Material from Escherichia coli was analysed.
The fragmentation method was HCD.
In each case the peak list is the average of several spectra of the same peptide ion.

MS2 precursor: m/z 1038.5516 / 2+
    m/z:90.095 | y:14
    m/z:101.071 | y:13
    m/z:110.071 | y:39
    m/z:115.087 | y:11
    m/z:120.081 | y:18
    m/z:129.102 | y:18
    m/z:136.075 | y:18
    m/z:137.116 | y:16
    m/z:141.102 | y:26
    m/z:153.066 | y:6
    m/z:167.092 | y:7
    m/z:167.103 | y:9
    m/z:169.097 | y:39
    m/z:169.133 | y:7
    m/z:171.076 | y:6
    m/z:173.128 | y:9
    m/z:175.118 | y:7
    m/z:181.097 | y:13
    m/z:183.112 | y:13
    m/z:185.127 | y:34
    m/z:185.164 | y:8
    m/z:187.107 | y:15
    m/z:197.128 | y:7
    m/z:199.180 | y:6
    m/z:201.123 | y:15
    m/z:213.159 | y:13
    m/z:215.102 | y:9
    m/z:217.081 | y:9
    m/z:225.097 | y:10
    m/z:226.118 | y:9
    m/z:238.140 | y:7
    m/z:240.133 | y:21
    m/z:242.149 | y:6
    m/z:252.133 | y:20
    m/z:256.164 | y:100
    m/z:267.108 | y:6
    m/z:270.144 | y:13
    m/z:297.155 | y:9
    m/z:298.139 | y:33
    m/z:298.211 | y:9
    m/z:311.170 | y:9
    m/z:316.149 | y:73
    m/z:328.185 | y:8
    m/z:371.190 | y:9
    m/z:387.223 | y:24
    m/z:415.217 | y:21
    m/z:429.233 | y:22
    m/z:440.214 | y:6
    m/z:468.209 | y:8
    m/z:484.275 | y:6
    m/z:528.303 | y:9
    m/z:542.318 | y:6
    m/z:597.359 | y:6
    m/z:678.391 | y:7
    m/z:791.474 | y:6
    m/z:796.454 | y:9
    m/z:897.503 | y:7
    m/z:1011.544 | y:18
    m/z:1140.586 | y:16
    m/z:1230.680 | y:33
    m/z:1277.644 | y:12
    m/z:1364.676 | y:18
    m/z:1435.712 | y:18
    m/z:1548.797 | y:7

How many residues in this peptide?
A total of 19 residues.

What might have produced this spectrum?
VTDVLLASHENTAQIIDAR[Label:13C(6)15N(4)] (prob. 99%)

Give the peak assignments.
101.071 imm. Q, 110.071 imm. H, 173.128 a2, 183.112 b2-H2O, 185.127 y1, 185.164 VL-CO internal, 187.107 DV-CO internal, 201.123 b2, 213.159 VL internal, 215.102 DV internal, 217.081 TD internal, 225.097 SH internal, 242.149 QI internal, 256.164 y2, 267.108 HE internal, 298.139 b3-H2O, 298.211 LLA internal, 316.149 b3, 328.185 DVL internal, 371.190 y3, 387.223 a4, 415.217 b4, 429.233 TDVL internal, 484.275 y4, 528.303 b5, 597.359 y5, 796.454 y7, 897.503 y8, 1011.544 y9, 1140.586 y10, 1277.644 y11, 1364.676 y12, 1435.712 y13, 1548.797 y14

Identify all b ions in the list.
b2, b3, b4 and b5.

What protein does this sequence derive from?
3-mercaptopyruvate sulfurtransferase (sseA, P31142), residues 157 to 175.

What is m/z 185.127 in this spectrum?
Assignment for m/z 185.127: y1, i.e. the last residue (R), charge 1+.

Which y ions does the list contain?
y1, y2, y3, y4, y5, y7, y8, y9, y10, y11, y12, y13 and y14.